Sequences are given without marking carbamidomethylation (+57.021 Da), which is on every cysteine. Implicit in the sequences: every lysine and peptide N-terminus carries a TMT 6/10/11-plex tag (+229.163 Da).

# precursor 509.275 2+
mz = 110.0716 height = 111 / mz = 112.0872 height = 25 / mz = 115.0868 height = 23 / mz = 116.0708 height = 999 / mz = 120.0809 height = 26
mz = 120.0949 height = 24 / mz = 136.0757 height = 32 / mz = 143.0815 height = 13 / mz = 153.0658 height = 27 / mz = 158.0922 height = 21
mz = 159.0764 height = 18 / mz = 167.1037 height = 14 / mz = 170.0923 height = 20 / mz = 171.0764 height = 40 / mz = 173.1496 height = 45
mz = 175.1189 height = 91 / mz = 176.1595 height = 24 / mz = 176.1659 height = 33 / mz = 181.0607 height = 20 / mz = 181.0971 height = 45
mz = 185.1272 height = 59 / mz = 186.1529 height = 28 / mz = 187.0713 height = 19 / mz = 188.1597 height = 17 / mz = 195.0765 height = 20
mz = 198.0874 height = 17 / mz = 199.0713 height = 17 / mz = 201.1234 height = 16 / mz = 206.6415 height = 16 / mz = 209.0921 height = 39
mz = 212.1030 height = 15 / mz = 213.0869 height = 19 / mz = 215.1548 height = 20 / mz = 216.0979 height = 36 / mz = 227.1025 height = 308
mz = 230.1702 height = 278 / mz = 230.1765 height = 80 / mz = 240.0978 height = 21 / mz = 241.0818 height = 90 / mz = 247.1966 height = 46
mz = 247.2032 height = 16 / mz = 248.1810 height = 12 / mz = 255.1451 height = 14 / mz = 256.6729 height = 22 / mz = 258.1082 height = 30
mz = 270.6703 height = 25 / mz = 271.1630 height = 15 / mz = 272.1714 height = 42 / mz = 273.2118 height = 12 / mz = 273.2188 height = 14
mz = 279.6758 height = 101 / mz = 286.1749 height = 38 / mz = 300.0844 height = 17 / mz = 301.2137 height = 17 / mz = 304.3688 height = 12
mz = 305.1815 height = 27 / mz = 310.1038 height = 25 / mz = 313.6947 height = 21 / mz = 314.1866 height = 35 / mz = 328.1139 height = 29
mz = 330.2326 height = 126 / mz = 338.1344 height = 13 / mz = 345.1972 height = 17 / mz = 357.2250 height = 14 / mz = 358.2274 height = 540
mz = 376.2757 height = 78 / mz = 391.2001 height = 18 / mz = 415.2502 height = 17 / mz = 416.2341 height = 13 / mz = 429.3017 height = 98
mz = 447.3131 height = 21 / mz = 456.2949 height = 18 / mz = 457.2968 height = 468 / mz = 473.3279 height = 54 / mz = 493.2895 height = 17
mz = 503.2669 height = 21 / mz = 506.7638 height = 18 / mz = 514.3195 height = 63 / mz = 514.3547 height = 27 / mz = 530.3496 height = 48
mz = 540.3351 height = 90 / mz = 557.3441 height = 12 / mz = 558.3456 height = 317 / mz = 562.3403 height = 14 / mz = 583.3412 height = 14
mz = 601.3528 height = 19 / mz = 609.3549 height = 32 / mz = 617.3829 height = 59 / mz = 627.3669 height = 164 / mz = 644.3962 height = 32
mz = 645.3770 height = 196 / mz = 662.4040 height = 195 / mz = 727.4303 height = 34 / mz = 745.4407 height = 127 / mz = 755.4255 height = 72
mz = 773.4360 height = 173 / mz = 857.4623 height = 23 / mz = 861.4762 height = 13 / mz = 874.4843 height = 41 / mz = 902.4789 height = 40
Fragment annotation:
ion	m/z
y1 +P	116.0708
b1 +Q	358.2274
b2 +V	457.2968
b3 +T	558.3456
b4 +S	645.3770
b5 +Q	773.4360
b6 +E	902.4789
y2-H2O	227.1025
b3-H2O	540.3351
b4-H2O	627.3669
b5-H2O	755.4255
a1	330.2326
a2	429.3017
a3	530.3496
a4	617.3829
a5	745.4407
a6	874.4843
int(SQ-H2O)	198.0874
int(VT)	201.1234
int(SQ)	216.0979
int(QE-H2O)	240.0978
int(QE)	258.1082
whole tag	230.1702
Call: QVTSQEP (high, 99%)
Modified residues: only the fixed ones; Formula: C40[13C]4H73N10[15N]O16; Calculated monoisotopic mass: 1016.5341 Da; Matched intensity: 64%; Bond coverage: 6 of 6; From protein: Ubiquitin-conjugating enzyme E2 C (UBE2C, O00762); Residues: 173-179; Taxon: Homo sapiens; Measured neutral mass: 1016.535 Da; Order taken from the database: none

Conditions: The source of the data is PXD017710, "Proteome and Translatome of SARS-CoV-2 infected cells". Sample from Homo sapiens. The sample: run type: fraction series; material: cells; fraction: 1. Proteins were cut into peptides with trypsin. Acquired on Q Exactive HF with HCD.